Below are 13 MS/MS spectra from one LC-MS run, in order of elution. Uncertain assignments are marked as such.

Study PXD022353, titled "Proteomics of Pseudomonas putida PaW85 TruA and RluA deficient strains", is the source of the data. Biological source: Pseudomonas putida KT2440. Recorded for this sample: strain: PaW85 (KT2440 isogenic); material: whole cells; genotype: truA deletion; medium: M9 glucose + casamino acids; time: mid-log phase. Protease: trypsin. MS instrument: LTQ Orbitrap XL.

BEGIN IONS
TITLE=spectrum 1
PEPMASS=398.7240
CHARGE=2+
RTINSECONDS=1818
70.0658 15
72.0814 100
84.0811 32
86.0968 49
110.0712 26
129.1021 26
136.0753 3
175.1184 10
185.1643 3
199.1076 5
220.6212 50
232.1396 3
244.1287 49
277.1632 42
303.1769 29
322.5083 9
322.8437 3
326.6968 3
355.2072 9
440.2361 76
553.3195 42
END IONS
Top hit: SGVIHAGR [secure, 99%]
PTMs: none; Backbone bonds with an ion: 7 of 7; Residues the ladder does not order: none
Fragment ions: imm(V) (72.0814) | y4 (440.2361) | y4++ (220.6212) | imm(L/I) (86.0968) | b3 (244.1287) | y5++ (277.1632) | y5 (553.3195) | y3 (303.1769) | imm(H) (110.0712) | y1 (175.1184) | y7++ (355.2072) | y6++ (326.6968) | y2 (232.1396)

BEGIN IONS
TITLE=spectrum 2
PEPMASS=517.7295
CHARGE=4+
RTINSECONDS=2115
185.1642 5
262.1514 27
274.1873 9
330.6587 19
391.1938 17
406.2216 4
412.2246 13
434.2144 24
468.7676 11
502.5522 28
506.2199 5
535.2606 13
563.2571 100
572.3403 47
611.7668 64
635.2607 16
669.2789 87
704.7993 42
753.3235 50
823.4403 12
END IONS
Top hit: GRGYEPADSRQTDEDESR [secure, 99%]
PTMs: none; Backbone bonds with an ion: 9 of 17; Residues the ladder does not order: G1-Y4, S9-D13, S17-R18
Fragment ions: b5 (563.2571) | y11++ (669.2789) | y10++ (611.7668) | y13++ (753.3235) | y12++ (704.7993) | y13+++ (502.5522) | y2 (262.1514) | b4 (434.2144) | b6++ (330.6587) | y3 (391.1938) | y5 (635.2607) | a5 (535.2606) | y4 (506.2199) | a4 (406.2216)

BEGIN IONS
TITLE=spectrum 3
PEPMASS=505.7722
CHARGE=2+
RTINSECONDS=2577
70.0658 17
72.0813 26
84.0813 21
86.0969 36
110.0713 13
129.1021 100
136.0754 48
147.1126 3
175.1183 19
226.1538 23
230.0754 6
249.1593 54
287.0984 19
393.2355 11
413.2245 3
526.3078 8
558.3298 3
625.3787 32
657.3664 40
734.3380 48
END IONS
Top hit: DNGVVIHTR [secure, 99%]
PTMs: none; Backbone bonds with an ion: 6 of 8; Residues the ladder does not order: D1-N2, H7-T8
Fragment ions: imm(L/I) (86.0969) | y5 (625.3787) | imm(V) (72.0813) | b3 (287.0984) | y1 (175.1183) | imm(H) (110.0713) | y4 (526.3078) | b2 (230.0754) | y3 (413.2245)

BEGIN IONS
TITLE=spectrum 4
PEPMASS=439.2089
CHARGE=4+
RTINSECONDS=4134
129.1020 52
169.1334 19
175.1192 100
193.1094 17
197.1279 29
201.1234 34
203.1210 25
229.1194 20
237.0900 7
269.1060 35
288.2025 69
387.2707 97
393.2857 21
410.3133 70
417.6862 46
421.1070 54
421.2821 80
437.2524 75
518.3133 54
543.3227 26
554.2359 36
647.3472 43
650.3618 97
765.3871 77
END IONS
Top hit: HMVGGHSAGASDEMVLR [probable, 90%]
PTMs: none; Backbone bonds with an ion: 7 of 16; Residues the ladder does not order: H1-M2, V3-G9, A10-D12
Fragment ions: y1 (175.1192) | y3 (387.2707) | y2 (288.2025) | y4 (518.3133) | b9++ (417.6862) | y5 (647.3472) | b12++ (554.2359) | b2 (269.1060)

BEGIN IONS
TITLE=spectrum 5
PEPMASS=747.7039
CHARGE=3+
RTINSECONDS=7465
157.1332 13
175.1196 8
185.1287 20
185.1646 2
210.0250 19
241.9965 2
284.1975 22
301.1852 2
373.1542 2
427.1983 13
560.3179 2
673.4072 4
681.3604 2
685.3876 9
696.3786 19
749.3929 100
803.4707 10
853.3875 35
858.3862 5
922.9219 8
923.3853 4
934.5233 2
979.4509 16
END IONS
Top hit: ALVLEYAGRDASAAPAC[Carbamidomethyl]GYASK [uncertain, 60%]; else something unlisted [uncertain, 40%]
Fragment ions: y8 (853.3875) | b3 (284.1975) | b2 (185.1287) | y19++ (979.4509) | y8++ (427.1983) | a2 (157.1332) | y18++ (922.9219)

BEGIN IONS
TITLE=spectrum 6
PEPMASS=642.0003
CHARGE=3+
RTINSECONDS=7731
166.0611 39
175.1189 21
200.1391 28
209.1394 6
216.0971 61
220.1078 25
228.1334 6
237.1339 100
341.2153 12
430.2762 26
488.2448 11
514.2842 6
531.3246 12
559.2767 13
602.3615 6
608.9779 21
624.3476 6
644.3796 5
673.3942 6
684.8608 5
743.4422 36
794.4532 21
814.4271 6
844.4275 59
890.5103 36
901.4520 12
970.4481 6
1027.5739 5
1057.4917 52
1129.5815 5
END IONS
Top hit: VHSMTGVGQHFVVDAIAR [probable, 90%]
PTMs: none; Backbone bonds with an ion: 9 of 17; Residues the ladder does not order: S3-T5, G6-Q9, V13-D14, A15-A17
Fragment ions: b2 (237.1339) | y16++ (844.4275) | y7 (743.4422) | y8 (890.5103) | y4 (430.2762) | y17+++ (608.9779) | y1 (175.1189) | a2 (209.1394) | y9++ (514.2842) | y6 (644.3796) | y13++ (684.8608) | y9 (1027.5739)

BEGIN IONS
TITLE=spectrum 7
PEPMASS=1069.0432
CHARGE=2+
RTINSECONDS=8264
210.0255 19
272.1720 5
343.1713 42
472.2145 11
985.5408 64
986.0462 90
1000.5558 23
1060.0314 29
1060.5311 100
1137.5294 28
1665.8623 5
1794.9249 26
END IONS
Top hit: RADEAHSIGAEPLAGYLNPR [uncertain, 60%]; else something unlisted [uncertain, 40%]
Fragment ions: parent-NH3++ (1060.5311) | b3 (343.1713) | parent-H2O++ (1060.0314) | b11 (1137.5294) | y17 (1794.9249) | y9 (1000.5558) | b4 (472.2145) | y2 (272.1720) | y16 (1665.8623)

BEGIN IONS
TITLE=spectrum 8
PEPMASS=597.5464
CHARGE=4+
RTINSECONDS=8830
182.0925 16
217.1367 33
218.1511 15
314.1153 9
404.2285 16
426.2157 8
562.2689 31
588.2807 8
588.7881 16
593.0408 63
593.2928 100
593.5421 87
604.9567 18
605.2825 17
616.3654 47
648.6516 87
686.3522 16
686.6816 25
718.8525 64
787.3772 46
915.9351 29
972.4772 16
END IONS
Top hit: QAMIIEQHYQRPMDIEWAK [probable, 90%]
PTMs: none; Backbone bonds with an ion: 7 of 18; Residues the ladder does not order: Q1-I4, Y9-E16, A18-K19
Fragment ions: parent-NH3++++ (593.2928) | parent-NH3++++ iso1 (593.5421) | y15+++ (648.6516) | y11++ (718.8525) | parent-H2O++++ (593.0408) | y12++ (787.3772) | y14++ (915.9351) | b2-H2O (182.0925) | b6 (686.3522) | y15++ (972.4772) | y3 (404.2285) | y2 (218.1511) | b3-NH3 (314.1153) | b4-H2O (426.2157)

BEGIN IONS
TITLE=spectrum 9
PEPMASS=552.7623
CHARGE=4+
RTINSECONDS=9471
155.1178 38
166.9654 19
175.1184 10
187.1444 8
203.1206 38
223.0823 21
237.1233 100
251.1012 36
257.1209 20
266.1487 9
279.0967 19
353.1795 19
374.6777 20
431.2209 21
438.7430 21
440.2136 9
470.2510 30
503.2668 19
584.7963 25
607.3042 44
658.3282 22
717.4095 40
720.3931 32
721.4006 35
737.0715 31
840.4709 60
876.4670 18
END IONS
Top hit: AGQMVDYQFYEGVIHSHAR [secure, 99%]
PTMs: none; Backbone bonds with an ion: 9 of 18; Residues the ladder does not order: A1-Q3, M4-Q8, G12-V13, S16-A18
Fragment ions: y5 (607.3042) | y6 (720.3931) | y4 (470.2510) | y10++ (584.7963) | y11++ (658.3282) | y8++ (438.7430) | b3 (257.1209) | y9++ (503.2668) | y8 (876.4670) | y1 (175.1184)

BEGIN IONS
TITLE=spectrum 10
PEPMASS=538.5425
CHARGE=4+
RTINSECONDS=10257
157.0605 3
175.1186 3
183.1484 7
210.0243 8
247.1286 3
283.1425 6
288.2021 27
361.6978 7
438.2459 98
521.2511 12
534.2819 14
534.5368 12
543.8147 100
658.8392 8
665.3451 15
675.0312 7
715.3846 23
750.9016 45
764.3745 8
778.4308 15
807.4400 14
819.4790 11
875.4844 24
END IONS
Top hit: KGNTHLALDDIRESIAELR [probable, 90%]
PTMs: none; Backbone bonds with an ion: 7 of 18; Residues the ladder does not order: K1-H5, I11-E17
Fragment ions: y9++ (543.8147) | y13++ (750.9016) | y2 (288.2021) | y12++ (715.3846) | parent-NH3++++ (534.2819) | y14++ (807.4400) | b5-NH3 (521.2511) | parent-NH3++++ iso1 (534.5368) | y11++ (658.8392) | b7++ (361.6978) | b3-NH3 (283.1425) | y1 (175.1186)

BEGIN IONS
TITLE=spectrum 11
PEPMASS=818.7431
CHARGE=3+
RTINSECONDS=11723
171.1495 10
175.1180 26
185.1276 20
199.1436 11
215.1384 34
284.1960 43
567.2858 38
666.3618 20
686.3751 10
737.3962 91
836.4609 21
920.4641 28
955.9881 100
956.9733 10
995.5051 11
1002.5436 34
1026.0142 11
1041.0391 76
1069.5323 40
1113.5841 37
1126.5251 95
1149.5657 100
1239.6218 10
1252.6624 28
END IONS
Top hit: GVGC[Carbamidomethyl]GIASLRVDGNDFVAVYAASR [probable, 90%]
PTMs: carbamidomethylation on C4; Backbone bonds with an ion: 10 of 23; Residues the ladder does not order: G1-V2, G3-C4, G5-I6, S8-F16, A21-S23
Fragment ions: y22++ (1149.5657) | y18++ (955.9881) | y7 (737.3962) | y20++ (1041.0391) | y5 (567.2858) | y17++ (920.4641) | y1 (175.1180) | y8 (836.4609) | y6 (666.3618) | internal IA (185.1276) | b20++ (1026.0142)

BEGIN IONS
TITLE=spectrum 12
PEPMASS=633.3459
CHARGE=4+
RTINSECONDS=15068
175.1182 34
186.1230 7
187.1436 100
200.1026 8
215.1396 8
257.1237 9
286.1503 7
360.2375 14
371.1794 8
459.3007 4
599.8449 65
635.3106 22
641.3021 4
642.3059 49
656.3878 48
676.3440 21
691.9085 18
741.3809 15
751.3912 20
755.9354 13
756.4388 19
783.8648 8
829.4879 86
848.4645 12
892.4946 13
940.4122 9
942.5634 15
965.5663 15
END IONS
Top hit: TLYDAALSGGAQALGQAIGELAVGKR [probable, 90%]
PTMs: none; Backbone bonds with an ion: 12 of 25; Residues the ladder does not order: T1-L2, Y3-A6, L7-S8, G9-A11, G15-A17, G19-A22, G24-K25
Fragment ions: a2 (187.1436) | y8 (829.4879) | y12++ (599.8449) | y13++ (656.3878) | y1 (175.1182) | b6 (635.3106) | y15++ iso1 (756.4388) | y14++ (691.9085) | y9 (942.5634) | y3 (360.2375) | y15++ (755.9354) | y18++ (848.4645) | internal GAQ (257.1237) | b2 (215.1396) | internal AQ (200.1026) | internal GK (186.1230) | y4 (459.3007)

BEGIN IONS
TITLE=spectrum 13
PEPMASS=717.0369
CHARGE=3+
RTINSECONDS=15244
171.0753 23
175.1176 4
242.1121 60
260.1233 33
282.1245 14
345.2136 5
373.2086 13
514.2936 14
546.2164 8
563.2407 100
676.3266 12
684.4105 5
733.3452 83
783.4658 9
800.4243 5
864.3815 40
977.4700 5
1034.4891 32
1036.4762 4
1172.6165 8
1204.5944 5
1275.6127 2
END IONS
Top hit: STALPSLGFAGIGLMGLPMC[Carbamidomethyl]R [secure, 99%]
PTMs: carbamidomethylation on C20; Backbone bonds with an ion: 11 of 20; Residues the ladder does not order: S1-A3, P5-F9, G11-I12, P18-C20
Fragment ions: y4 (563.2407) | y6 (733.3452) | b3-H2O (242.1121) | y7 (864.3815) | b3 (260.1233) | y9 (1034.4891) | b2-H2O (171.0753) | y4++ (282.1245) | b4 (373.2086) | y5 (676.3266) | y4-NH3 (546.2164) | b13 (1172.6165) | y8 (977.4700) | a4 (345.2136) | y11 (1204.5944) | y1 (175.1176) | y12 (1275.6127)